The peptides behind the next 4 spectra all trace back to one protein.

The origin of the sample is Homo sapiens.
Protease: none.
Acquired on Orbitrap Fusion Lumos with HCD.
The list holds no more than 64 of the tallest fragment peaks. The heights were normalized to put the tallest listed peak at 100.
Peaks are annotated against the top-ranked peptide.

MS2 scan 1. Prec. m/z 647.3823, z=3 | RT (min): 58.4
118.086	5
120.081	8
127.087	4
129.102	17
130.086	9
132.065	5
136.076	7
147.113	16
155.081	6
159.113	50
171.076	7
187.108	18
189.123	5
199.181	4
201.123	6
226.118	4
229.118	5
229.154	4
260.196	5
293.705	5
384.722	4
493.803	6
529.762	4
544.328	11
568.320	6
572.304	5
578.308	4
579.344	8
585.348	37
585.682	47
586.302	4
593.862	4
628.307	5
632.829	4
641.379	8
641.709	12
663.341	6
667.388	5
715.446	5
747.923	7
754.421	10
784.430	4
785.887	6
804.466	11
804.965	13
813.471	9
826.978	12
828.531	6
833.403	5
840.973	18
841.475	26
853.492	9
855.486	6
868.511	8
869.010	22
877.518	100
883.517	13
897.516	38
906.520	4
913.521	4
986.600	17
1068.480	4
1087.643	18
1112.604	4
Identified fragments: 127.087 -> internal-PG-CO, 129.102 -> y1-H2O+, 130.086 -> y1-NH3+, 147.113 -> y1+, 155.081 -> internal-PG, 159.113 -> a2+, 187.108 -> b2+, 201.123 -> internal-TV, 260.196 -> y2+, 293.705 -> y5++, 493.803 -> y9++, 544.328 -> y10++, 568.320 -> internal-PGRGTV, 585.348 -> y11-NH3++, 593.862 -> y11++, 641.379 -> parent-H2O+++, 641.709 -> parent-NH3+++, 715.446 -> y6+, 754.421 -> b8+, 784.430 -> b16++, 828.531 -> y7+, 840.973 -> b17++, 841.475 -> b17++ isotope, 853.492 -> b9+, 868.511 -> y17-H2O++, 869.010 -> y17-NH3++, 877.518 -> y17++, 897.516 -> b18++, 986.600 -> y9+, 1087.643 -> y10+, 1112.604 -> b12+
Putative IDs:
* SVPGRGTVVTGTLERGILK, 99%

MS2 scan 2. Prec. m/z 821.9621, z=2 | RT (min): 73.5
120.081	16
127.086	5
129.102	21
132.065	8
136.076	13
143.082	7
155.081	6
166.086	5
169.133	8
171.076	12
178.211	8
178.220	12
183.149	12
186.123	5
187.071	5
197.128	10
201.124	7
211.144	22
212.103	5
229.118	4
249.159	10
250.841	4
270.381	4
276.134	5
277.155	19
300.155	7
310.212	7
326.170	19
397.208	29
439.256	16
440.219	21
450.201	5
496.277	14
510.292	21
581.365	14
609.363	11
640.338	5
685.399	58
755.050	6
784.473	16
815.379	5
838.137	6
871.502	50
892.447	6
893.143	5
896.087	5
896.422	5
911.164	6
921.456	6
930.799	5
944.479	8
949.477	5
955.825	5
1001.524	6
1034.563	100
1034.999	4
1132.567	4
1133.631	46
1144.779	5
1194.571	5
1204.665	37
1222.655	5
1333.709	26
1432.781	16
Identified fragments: 127.086 -> internal-PG-CO, 136.076 -> Y immonium, 155.081 -> internal-PG, 169.133 -> internal-PV-CO, 183.149 -> a2+, 197.128 -> internal-PV, 201.124 -> internal-TV, 211.144 -> b2+, 229.118 -> internal-VE, 300.155 -> internal-VEA, 310.212 -> b3+, 326.170 -> internal-PVE, 397.208 -> internal-PVEA, 439.256 -> b4+, 496.277 -> internal-PVEAV, 510.292 -> b5+, 581.365 -> a6+, 609.363 -> b6+, 685.399 -> y7+, 784.473 -> y8+, 871.502 -> y9+, 1034.563 -> y10+, 1133.631 -> y11+, 1204.665 -> y12+, 1333.709 -> y13+, 1432.781 -> y14+
Putative IDs:
* LPVEAVYSVPGRGTVV, 99%

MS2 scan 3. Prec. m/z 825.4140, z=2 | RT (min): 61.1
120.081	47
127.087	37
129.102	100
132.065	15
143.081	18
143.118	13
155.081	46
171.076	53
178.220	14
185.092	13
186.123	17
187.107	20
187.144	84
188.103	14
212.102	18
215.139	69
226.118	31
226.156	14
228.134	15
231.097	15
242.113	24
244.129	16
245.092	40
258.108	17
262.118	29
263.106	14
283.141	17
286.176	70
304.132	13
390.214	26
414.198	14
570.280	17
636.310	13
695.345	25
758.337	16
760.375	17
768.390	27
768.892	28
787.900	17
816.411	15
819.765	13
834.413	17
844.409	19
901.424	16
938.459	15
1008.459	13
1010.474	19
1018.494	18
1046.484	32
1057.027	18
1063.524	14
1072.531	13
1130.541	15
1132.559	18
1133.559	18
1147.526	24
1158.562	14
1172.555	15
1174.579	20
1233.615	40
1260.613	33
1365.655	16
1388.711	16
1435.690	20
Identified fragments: 187.144 -> a2+, 215.139 -> b2+, 262.118 -> y2+, 286.176 -> b3+, 304.132 -> internal-AMT, 390.214 -> y3+, 758.337 -> b7-H2O+, 787.900 -> b13++, 816.411 -> parent-H2O++, 1132.559 -> y9+, 1133.559 -> y9+ isotope, 1147.526 -> b10+, 1233.615 -> y10+, 1260.613 -> b11+, 1388.711 -> b12+, 1435.690 -> y12+
Putative IDs:
* TLAMTEEEKNIKWG, 99%

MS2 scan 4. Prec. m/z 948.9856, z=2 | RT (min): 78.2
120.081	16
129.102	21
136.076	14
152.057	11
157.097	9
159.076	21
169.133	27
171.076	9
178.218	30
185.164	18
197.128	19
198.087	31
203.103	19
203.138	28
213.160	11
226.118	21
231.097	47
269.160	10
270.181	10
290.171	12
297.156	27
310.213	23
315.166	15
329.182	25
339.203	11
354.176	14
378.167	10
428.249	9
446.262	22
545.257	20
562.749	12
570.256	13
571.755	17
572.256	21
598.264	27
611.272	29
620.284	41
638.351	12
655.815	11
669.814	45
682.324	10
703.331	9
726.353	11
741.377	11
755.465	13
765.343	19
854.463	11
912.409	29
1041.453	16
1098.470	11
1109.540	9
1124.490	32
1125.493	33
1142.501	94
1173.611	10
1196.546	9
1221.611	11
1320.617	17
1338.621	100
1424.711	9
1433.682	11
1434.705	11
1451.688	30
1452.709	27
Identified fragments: 120.081 -> F immonium, 129.102 -> internal-VG-CO, 136.076 -> Y immonium, 157.097 -> internal-VG, 159.076 -> internal-SA, 169.133 -> internal-PV-CO, 185.164 -> internal-VI-CO, 197.128 -> internal-PV, 203.103 -> a2+, 203.138 -> y2+, 213.160 -> internal-VI, 231.097 -> b2+, 270.181 -> internal-IVG, 290.171 -> y3+, 297.156 -> internal-KGE-H2O, 310.213 -> internal-PVI, 315.166 -> internal-KGE, 329.182 -> y4-H2O+, 378.167 -> b3+, 428.249 -> y5-H2O+, 446.262 -> y5+, 562.749 -> b10-H2O++, 571.755 -> b10++, 572.256 -> b10++ isotope, 611.272 -> b11-H2O++, 620.284 -> b11++, 669.814 -> b12++, 726.353 -> b6+, 755.465 -> y8+, 912.409 -> b8+, 1041.453 -> b9+, 1124.490 -> b10-H2O+, 1125.493 -> b10-H2O+ isotope, 1142.501 -> b10+, 1320.617 -> b12-H2O+, 1338.621 -> b12+, 1433.682 -> b13-H2O+
Putative IDs:
* TEFGYKGEETPVIVGSAL, 99%

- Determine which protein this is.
  Elongation factor Tu, mitochondrial (TUFM, P49411).

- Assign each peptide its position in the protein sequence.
  TEFGYKGEETPVIVGSAL (207-224), LPVEAVYSVPGRGTVV (263-278), SVPGRGTVVTGTLERGILK (270-288), TLAMTEEEKNIKWG (442-455).

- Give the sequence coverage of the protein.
  Coverage 13% (58/455 residues).